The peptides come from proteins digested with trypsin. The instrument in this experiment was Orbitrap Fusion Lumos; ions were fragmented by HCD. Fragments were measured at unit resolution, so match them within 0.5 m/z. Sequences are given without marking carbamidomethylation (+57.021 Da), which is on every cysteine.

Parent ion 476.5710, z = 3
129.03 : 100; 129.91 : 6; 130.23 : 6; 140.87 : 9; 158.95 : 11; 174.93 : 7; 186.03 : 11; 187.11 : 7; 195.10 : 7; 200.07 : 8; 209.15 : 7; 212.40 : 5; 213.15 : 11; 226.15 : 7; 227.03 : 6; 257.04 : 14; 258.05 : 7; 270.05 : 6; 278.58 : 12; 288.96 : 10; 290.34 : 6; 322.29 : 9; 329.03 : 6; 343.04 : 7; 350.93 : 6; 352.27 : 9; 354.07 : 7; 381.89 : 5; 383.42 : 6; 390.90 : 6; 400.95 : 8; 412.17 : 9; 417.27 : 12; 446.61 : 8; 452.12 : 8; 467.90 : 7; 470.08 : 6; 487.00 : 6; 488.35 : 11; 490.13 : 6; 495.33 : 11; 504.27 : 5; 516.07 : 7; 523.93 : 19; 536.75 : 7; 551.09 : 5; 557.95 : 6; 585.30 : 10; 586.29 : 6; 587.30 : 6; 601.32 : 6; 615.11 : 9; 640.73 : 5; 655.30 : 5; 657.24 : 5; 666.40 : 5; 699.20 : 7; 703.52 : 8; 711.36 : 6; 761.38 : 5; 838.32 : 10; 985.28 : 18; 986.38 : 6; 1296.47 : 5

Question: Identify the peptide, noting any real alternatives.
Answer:
1. ADAGKDGNNPAKNR	0.99

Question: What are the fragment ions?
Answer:
  174.93 y1
  288.96 y2
  417.27 y3
  209.15 y3^2
  488.35 y4
  585.30 y5
  699.20 y6
  985.28 y9
  615.11 b7
  213.15 b5-H2O^2
  158.95 a2
  986.38 y9 isotope

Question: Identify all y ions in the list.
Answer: y1, y2, y3, y4, y5, y6 and y9.